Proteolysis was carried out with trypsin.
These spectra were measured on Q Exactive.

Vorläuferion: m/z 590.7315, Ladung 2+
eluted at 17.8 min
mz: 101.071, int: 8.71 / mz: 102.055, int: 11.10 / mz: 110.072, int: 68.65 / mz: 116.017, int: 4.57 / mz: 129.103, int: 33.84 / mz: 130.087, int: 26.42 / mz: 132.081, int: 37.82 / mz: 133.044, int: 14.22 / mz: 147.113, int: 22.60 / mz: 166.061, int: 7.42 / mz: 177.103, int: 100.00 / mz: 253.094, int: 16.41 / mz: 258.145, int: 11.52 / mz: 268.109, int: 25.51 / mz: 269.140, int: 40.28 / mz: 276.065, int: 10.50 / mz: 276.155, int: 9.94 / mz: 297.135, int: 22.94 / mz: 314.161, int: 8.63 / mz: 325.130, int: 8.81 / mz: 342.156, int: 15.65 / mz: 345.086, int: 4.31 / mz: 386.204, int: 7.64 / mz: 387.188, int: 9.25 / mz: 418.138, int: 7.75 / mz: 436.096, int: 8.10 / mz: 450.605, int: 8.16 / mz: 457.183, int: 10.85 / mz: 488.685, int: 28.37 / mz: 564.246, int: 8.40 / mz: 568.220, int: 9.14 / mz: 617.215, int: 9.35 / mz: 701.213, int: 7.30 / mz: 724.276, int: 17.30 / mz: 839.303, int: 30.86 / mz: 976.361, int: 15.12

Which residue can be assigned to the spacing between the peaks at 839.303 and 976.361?
The match is histidine (H): gap 137.058, residue mass 137.059.

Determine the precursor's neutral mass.
1179.448 Da, obtained as 2 × (m/z − 1.00728).

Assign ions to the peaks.
147.113 (y1) | 276.155 (y2) | 564.246 (y4) | 724.276 (y5) | 839.303 (y6) | 976.361 (y7) | 488.685 (y7++) | 342.156 (b2) | 457.183 (b3) | 617.215 (b4) | 129.103 (y1-H2O) | 130.087 (y1-NH3) | 258.145 (y2-H2O) | 386.204 (y3-H2O) | 387.188 (y3-NH3) | 177.103 (a1) | 314.161 (a2) | 253.094 (int(HD)) | 276.065 (int(DC[+57.0215])) | 418.138 (int(C[+57.0215]QE)) | 436.096 (int(DC[+57.0215]C[+57.0215])) | 101.071 (imm. Q) | 102.055 (imm. E) | 110.072 (imm. H) | 133.044 (imm. C(cam))

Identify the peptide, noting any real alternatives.
[+57.0215]-FHDC[+57.0215]C[+57.0215]QEK
Assignment confidence: fairly confident

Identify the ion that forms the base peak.
It is a1 at m/z 177.103: the first residue (F), charge 1+, minus CO.